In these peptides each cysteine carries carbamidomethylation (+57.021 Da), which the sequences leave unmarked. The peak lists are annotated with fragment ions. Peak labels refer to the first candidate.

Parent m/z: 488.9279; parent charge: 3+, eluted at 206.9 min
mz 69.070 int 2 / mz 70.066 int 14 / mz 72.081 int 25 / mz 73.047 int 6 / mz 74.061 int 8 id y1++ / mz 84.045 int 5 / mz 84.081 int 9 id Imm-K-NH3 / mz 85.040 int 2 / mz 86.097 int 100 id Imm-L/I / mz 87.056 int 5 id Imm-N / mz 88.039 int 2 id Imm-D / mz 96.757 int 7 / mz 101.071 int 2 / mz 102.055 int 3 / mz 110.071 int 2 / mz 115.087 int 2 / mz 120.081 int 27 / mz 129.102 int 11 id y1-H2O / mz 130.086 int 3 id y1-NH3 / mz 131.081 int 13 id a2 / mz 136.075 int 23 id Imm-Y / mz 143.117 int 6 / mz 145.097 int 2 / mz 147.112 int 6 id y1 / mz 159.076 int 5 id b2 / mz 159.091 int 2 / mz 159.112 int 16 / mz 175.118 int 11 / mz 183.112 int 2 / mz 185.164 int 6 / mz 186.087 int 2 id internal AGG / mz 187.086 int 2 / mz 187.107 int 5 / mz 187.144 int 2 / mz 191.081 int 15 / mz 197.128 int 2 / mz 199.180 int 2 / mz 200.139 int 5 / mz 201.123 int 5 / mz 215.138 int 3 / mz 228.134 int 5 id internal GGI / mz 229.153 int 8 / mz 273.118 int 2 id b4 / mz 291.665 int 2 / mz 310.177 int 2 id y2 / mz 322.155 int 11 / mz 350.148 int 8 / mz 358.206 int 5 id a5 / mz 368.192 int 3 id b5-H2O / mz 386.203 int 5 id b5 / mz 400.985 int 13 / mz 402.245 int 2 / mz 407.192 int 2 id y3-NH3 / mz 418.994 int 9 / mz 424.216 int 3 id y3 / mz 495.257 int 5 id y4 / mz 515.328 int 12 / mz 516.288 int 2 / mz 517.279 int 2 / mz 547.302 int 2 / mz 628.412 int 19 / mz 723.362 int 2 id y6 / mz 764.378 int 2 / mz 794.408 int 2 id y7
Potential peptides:
#1 SAGGIITAADLANYK (99%)
Modifications: none; Monoisotopic mass: 1463.7620 Da; Mass error: -0.1 ppm; Cleavages seen: 9 of 14; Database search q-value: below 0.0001; Precursor neutral mass: 1463.762 Da

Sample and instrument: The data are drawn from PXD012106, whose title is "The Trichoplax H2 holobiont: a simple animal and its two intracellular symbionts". Organism(s): Trichoplax sp. H2. Recorded for this sample: material: whole animals. The protease here was trypsin. Peptides were fragmented with HCD and the spectra were recorded on Q Exactive.